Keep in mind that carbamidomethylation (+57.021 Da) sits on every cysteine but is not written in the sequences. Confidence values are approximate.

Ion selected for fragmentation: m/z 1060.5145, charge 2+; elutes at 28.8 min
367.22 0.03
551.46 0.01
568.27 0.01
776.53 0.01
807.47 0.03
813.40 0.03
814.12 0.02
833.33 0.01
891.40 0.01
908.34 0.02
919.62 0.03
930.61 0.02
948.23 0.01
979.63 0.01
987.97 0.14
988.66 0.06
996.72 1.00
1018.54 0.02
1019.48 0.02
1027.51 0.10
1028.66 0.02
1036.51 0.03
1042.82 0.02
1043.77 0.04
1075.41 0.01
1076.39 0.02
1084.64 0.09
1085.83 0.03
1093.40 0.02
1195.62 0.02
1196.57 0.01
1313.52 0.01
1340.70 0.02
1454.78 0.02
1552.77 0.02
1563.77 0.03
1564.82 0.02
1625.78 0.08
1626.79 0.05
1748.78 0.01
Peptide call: GAPGPDGNNGAQGPPGPQGVQGGK(+6.02)
Reliability: 99%
Runners-up: none in contention
Mods: a heavy SILAC label on K24
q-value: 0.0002
Species: Mus musculus
Assigned peaks: 551.46 = y6, 776.53 = y8, 813.40 = y18^2, 891.40 = b11-NH3, 908.34 = b11, 919.62 = y20^2, 930.61 = y10, 987.97 = y22-H2O^2 or y22-NH3^2, 996.72 = y22^2, 1019.48 = b12-NH3, 1027.51 = y11, 1028.66 = y11+i, 1036.51 = b12, 1084.64 = y12, 1085.83 = y12+i, 1195.62 = y13-NH3, 1196.57 = y13-NH3+i, 1454.78 = y16, 1625.78 = y18, 1626.79 = b19

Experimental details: The sample was taken from Mus musculus. Experimental condition: strain: TtT/GF; material: cultured cells; silac mix: vehicle (light) and TGFβ (heavy); fraction: fraction 7. The enzyme used for digestion was trypsin. The spectra were recorded on LTQ Orbitrap. Expect fragment mass errors of up to 0.5 m/z.